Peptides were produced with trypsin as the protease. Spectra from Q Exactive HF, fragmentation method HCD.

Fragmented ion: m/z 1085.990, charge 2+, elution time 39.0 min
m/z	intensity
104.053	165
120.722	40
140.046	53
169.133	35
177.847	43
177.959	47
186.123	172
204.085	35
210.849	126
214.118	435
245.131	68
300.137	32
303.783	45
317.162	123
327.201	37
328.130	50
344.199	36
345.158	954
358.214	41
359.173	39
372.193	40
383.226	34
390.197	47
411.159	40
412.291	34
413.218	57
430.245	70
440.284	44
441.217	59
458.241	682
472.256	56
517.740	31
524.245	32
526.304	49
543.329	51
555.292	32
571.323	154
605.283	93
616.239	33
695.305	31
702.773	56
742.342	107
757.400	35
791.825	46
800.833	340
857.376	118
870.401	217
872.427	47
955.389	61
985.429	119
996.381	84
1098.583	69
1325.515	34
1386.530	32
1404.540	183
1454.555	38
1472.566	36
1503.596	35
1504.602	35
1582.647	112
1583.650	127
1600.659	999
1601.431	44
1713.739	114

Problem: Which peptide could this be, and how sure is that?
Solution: {"NVMLLPVGSC[Carbamidomethyl]DDGAHSQNEK": "99%"}

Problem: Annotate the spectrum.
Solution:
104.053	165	immonium M
120.722	40	n/a
140.046	53	n/a
169.133	35	n/a
177.847	43	n/a
177.959	47	n/a
186.123	172	a2+
204.085	35	n/a
210.849	126	n/a
214.118	435	b2+
245.131	68	int ML
300.137	32	n/a
303.783	45	n/a
317.162	123	a3+
327.201	37	n/a
328.130	50	b3-NH3+
344.199	36	int VML
345.158	954	b3+
358.214	41	int MLL
359.173	39	n/a
372.193	40	n/a
383.226	34	n/a
390.197	47	y3+
411.159	40	n/a
412.291	34	n/a
413.218	57	n/a
430.245	70	a4+
440.284	44	n/a
441.217	59	b4-NH3+
458.241	682	b4+
472.256	56	n/a
517.740	31	n/a
524.245	32	n/a
526.304	49	n/a
543.329	51	a5+
555.292	32	n/a
571.323	154	b5+
605.283	93	y5+
616.239	33	int PVGSC[Carbamidomethyl]D
695.305	31	n/a
702.773	56	y13++
742.342	107	y6+
757.400	35	n/a
791.825	46	y15-H2O++
800.833	340	y15++
857.376	118	y16++
870.401	217	y8+
872.427	47	n/a
955.389	61	n/a
985.429	119	y9+
996.381	84	n/a
1098.583	69	n/a
1325.515	34	n/a
1386.530	32	y13-H2O+
1404.540	183	y13+
1454.555	38	n/a
1472.566	36	n/a
1503.596	35	y14+
1504.602	35	y14+ iso1
1582.647	112	y15-H2O+
1583.650	127	y15-H2O+ iso1
1600.659	999	y15+
1601.431	44	n/a
1713.739	114	y16+

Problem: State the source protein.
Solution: Cytosolic non-specific dipeptidase-like isoform X1 (LOC116307316, A0A6P8J1E9, Actinia tenebrosa), residues 433 to 452.